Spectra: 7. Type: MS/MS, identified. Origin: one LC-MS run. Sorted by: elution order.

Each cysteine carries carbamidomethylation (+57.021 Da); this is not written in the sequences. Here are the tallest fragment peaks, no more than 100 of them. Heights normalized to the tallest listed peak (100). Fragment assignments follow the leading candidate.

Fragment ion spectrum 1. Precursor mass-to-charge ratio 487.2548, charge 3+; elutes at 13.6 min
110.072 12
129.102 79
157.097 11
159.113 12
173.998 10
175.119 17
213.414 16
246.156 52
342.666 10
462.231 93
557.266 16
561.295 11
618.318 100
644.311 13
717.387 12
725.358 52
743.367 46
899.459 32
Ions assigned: 175.119 is y1 +R; 246.156 is y2 +A; 462.231 is y4 +SE; 561.295 is y5 +V; 618.318 is y6 +G; 717.387 is y7 +V; 557.266 is b5; 743.367 is b7 +VS; 899.459 is b9 +VG; 725.358 is b7-18; 129.102 is internal-VG-28; 157.097 is internal-VG
First choice: VERGDVSVGVSEAR
How sure: 0.99
Next best: none
Formula: C59H102N20O23; Calculated monoisotopic mass: 1458.7427 Da; Backbone bonds with an ion: 7 of 13; Neutral mass: 1458.743 Da

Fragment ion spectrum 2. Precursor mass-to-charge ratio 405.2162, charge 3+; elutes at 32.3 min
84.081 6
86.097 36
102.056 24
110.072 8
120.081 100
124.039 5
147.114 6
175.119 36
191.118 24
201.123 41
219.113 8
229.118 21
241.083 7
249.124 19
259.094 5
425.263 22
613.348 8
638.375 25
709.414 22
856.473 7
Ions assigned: 175.119 is y1 +R; 425.263 is y3 +LH; 638.375 is y6 +GGV; 709.414 is y7 +A; 856.473 is y8 +F; 229.118 is b2 +VE; 201.123 is a2; 191.118 is internal-FA-28; 219.113 is internal-FA; 241.083 is internal-EE-18; 259.094 is internal-EE; 86.097 is Imm-L/I; 102.056 is Imm-E; 110.072 is Imm-H; 120.081 is Imm-F
First choice: VEEFAGGVLHR
How sure: 0.99
Next best: none
Formula: C54H84N16O16; Calculated monoisotopic mass: 1212.6251 Da; Backbone bonds with an ion: 6 of 10; Neutral mass: 1212.627 Da

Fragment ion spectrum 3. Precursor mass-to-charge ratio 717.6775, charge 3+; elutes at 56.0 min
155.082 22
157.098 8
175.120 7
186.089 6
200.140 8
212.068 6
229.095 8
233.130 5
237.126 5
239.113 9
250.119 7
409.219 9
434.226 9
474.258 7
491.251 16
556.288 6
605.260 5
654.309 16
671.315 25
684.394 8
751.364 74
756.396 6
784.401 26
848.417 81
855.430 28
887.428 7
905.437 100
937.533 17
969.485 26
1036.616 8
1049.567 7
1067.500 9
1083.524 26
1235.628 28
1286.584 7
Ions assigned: 434.226 is y4; 491.251 is y5 +G; 654.309 is y6 +Y; 751.364 is y7 +P; 848.417 is y8 +P; 905.437 is y9 +G; 409.219 is b4; 556.288 is b5 +F; 671.315 is b6 +D; 784.401 is b7 +L; 855.430 is b8 +A; 969.485 is b9 +N; 1083.524 is b10 +N; 887.428 is y9-18; 1286.584 is b12-17; 155.082 is internal-GP; 186.089 is internal-AN; 229.095 is internal-NN; 239.113 is internal-TH; 605.260 is internal-PYGSAE
First choice: GITHFDLANNYGPPYGSAEK
How sure: 0.99
Next best: none
Formula: C97H139N25O31; Calculated monoisotopic mass: 2150.0069 Da; Backbone bonds with an ion: 13 of 19; Neutral mass: 2150.011 Da

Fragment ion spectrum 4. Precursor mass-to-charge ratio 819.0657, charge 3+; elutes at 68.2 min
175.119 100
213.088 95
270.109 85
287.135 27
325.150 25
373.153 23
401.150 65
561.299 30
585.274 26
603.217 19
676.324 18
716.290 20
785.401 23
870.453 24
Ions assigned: 175.119 is y1 +R; 561.299 is y5; 676.324 is y6 +D; 785.401 is y14(2+); 870.453 is y16(2+) +AV; 603.217 is b6; 716.290 is b7 +L; 213.088 is internal-DP; 270.109 is internal-PDG; 401.150 is internal-PDGM; 585.274 is internal-PDGMLA
First choice: SDPDGMLAVPVETVPRDDASIDR
How sure: 0.90
Next best: none
Formula: C102H167N29O39S; Calculated monoisotopic mass: 2454.1697 Da; Backbone bonds with an ion: 6 of 22; Neutral mass: 2454.175 Da

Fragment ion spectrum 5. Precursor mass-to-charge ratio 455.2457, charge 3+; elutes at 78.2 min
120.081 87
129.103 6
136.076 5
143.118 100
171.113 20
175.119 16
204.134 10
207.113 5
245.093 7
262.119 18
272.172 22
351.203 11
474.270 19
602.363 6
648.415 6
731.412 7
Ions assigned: 175.119 is y1 +R; 474.270 is y4 +GLE; 602.363 is y5 +K; 731.412 is y6 +E; 171.113 is b2 +GL; 143.118 is a2; 120.081 is Imm-F
First choice: GLLDSFEKGLER
How sure: 0.90
Next best: none
Formula: C60H98N16O20; Calculated monoisotopic mass: 1362.7143 Da; Backbone bonds with an ion: 5 of 11; Neutral mass: 1362.715 Da

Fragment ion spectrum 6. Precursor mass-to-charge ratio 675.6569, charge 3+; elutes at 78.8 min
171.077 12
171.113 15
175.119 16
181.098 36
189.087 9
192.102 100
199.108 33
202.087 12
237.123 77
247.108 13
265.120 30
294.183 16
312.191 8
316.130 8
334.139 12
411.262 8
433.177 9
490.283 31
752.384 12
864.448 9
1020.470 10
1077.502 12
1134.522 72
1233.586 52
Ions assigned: 175.119 is y1 +R; 490.283 is y4 +LMA; 752.384 is y6 +FD; 1020.470 is y8 +HM; 1077.502 is y9 +G; 1134.522 is y10 +G; 1233.586 is y11 +V; 265.120 is b2 +YT; 247.108 is b2-18; 334.139 is b3-18; 237.123 is a2; 171.077 is internal-TS-18; 171.113 is internal-PT-28; 181.098 is internal-PT-18; 189.087 is internal-TS; 199.108 is internal-PT; 294.183 is internal-PTI-18; 312.191 is internal-PTI; 411.262 is internal-PTIV
First choice: YTSEPTIVGGHMFDLMAR
How sure: 0.90
Next best: none
Formula: C89H137N23O27S2; Calculated monoisotopic mass: 2023.9496 Da; Backbone bonds with an ion: 8 of 17; Neutral mass: 2023.949 Da

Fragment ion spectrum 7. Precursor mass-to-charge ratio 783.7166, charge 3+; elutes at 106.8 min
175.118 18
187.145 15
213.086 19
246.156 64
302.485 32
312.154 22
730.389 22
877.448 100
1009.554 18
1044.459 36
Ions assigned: 175.118 is y1 +R; 246.156 is y2 +A; 730.389 is y7; 877.448 is y8 +F; 1044.459 is b9; 312.154 is b3-18; 187.145 is a2
First choice: LTDADRDAWVETVFGQLADAR
How sure: 0.90
Next best: none
Formula: C102H157N29O35; Calculated monoisotopic mass: 2348.1397 Da; Backbone bonds with an ion: 5 of 20; Neutral mass: 2348.128 Da

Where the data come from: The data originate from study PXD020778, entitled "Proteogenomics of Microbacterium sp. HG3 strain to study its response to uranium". This one is from Microbacterium sp. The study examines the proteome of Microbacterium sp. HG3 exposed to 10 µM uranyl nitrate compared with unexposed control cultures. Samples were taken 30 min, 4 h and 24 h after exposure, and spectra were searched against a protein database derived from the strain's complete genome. The sample: strain: HG3. For digestion, trypsin was used. Acquisition instrument: Q Exactive HF.